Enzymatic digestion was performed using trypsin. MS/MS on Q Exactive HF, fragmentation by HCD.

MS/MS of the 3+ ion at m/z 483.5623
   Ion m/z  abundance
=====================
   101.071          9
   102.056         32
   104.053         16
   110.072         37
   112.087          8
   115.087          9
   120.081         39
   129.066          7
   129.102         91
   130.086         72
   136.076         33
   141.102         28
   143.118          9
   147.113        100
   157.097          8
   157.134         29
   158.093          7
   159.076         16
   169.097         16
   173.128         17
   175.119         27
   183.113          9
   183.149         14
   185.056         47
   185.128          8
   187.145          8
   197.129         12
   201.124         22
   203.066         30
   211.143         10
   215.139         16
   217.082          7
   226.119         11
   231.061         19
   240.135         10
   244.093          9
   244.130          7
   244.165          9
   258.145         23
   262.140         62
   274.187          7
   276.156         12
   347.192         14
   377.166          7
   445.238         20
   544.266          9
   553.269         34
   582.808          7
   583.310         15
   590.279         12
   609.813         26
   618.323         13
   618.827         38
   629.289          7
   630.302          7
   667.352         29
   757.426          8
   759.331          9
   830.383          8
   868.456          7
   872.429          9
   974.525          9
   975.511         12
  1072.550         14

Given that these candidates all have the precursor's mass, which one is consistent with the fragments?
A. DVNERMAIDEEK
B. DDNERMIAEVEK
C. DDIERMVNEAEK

Choice C, DDIERMVNEAEK. Count of matched b and y ions: 2 for A, 5 for B and 8 for C.

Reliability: 99%
Annotation: y(1) (147.113); y(2) (276.156); y(3) (347.192); y(5) (590.279); y(9)++ (553.269); y(10)++ (609.813); b(2) (231.061); b(5) (629.289); y(1)-H2O (129.102); y(1)-NH3 (130.086); y(2)-H2O (258.145); y(9)-H2O++ (544.266); a(2) (203.066); imm E (102.056); imm M (104.053); imm R-NH3 (112.087)